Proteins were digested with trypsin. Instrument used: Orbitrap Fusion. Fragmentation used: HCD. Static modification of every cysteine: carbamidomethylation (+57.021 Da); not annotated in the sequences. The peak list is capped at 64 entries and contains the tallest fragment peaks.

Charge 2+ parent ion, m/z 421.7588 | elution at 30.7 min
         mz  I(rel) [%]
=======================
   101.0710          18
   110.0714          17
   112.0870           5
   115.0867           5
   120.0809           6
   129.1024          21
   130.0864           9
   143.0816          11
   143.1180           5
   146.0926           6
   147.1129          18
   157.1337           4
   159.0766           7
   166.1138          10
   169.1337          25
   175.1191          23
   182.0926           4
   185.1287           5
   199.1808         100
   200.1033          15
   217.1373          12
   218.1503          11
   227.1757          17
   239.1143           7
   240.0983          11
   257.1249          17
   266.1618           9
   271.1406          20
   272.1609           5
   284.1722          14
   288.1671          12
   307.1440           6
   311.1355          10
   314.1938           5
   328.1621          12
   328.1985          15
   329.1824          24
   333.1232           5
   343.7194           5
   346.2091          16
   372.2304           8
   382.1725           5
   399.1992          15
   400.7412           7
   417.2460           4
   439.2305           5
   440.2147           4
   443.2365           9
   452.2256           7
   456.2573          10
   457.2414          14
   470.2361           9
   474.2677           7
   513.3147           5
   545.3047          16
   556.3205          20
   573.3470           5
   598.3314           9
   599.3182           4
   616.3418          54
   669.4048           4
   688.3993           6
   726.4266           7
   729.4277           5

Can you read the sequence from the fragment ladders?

Precursor record: m/z 421.7588 | charge 2+ | neutral mass 841.503 Da.

We read the y series from the C-terminus, starting from water plus a proton (19.018):
y1 147.1129: +128.0951 = K
y2 218.1503: +71.0374 = A
y3 346.2091: +128.0588 = Q
y4 474.2677: +128.0586 = Q
y5 545.3047: +71.0370 = A
y6 616.3418: +71.0371 = A
y7 729.4277: +113.0859 = L/I
MH+ exceeds the last y ion by 113.08, corresponding to L/I

So the match is LIAAQQAK, and its mass works out to 841.502 Da. Caveat: nothing in these steps tells L from I.

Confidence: almost certain
Fragment ions: 147.1129 y1+; 218.1503 y2+; 346.2091 y3+; 474.2677 y4+; 545.3047 y5+; 616.3418 y6+; 729.4277 y7+; 227.1757 b2+; 129.1024 y1-H2O+; 130.0864 y1-NH3+; 328.1985 y3-H2O+; 329.1824 y3-NH3+; 456.2573 y4-H2O+; 457.2414 y4-NH3+; 599.3182 y6-NH3+; 199.1808 a2+; 271.1406 int AAQ; 328.1621 int AQQ; 399.1992 int AAQQ; 101.0710 immonium Q